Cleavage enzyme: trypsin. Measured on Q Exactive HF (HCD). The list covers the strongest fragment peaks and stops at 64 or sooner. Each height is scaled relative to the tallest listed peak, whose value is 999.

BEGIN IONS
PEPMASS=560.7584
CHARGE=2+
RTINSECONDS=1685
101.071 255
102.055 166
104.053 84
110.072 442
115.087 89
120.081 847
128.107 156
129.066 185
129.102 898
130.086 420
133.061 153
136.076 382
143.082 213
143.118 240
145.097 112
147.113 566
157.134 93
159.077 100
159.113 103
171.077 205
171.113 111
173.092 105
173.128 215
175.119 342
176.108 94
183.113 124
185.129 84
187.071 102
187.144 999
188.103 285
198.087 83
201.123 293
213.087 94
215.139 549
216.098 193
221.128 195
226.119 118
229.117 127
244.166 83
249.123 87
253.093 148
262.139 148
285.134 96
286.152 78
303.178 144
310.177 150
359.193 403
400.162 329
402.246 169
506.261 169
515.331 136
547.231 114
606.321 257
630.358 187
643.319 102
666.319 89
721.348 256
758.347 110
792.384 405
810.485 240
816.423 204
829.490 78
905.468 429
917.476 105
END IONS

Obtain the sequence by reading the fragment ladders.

With a charge of 2+, the precursor at m/z 560.7584 amounts to 1119.502 Da as a neutral molecule.

y ladder (C-terminus first), start = water + proton (19.018):
y1 147.113: +128.095 = K
y2 262.139: +115.026 = D
y3 359.193: +97.054 = P
y4 506.261: +147.068 = F
y5 643.319: +137.058 = H
y6 758.347: +115.028 = D
Interval from the last y ion to the full peptide (MH+): 362.16 = unidentified residues

Putting the steps together: (362.16 Da)DHFPDK. This is not a full sequence.

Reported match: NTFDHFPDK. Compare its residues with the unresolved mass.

362.16 Da is NTF, whose residues add up to 362.159.
Peptide mass: 1119.499 Da (calculated).

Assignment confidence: 99%
Peaks accounted for: y(1) = 147.113 | y(2) = 262.139 | y(3) = 359.193 | y(4) = 506.261 | y(5) = 643.319 | y(6) = 758.347 | b(2) = 216.098 | y(1)-H2O = 129.102 | y(1)-NH3 = 130.086 | b(2)-H2O = 198.087 | a(2) = 188.103 | int(FDH) = 400.162 | int(FDHF) = 547.231 | immonium H = 110.072 | immonium F = 120.081